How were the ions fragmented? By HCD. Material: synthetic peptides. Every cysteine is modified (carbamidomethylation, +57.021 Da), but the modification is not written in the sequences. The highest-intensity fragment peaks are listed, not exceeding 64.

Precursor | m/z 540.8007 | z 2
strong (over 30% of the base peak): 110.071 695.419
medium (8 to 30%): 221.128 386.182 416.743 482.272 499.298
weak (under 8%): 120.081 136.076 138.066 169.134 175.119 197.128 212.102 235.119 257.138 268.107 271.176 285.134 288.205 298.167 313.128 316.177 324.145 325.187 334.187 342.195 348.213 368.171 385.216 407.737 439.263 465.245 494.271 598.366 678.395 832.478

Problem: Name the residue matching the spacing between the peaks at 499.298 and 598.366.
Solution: They sit 99.068 apart, and that matches valine (V) (residue mass 99.068).

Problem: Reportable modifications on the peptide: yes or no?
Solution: No modification to report.

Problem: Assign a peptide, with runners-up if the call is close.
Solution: TFHPVPNLR
Match probability: 99%

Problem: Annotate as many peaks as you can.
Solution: 175.119: y1 | 288.205: y2 | 499.298: y4 | 598.366: y5 | 695.419: y6 | 348.213: y6++ | 832.478: y7 | 416.743: y7++ | 386.182: b3 | 271.176: y2-NH3 | 385.216: y3-NH3 | 482.272: y4-NH3 | 678.395: y6-NH3 | 368.171: b3-H2O | 221.128: a2 | 169.134: PV-CO internal | 197.128: PV internal | 212.102: PN internal | 235.119: HP internal | 257.138: FH-CO internal | 285.134: FH internal | 325.187: PNL internal | 334.187: HPV internal | 110.071: imm. H | 120.081: imm. F

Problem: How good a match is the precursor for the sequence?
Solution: m/z calculated: 540.8011. Resulting error: -0.7 ppm.

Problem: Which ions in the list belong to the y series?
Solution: y1, y2, y4, y5, y6 and y7.

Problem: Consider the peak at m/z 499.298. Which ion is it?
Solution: That's y4 at m/z 499.298, in other words the last 4 residues (PNLR), charge 1+.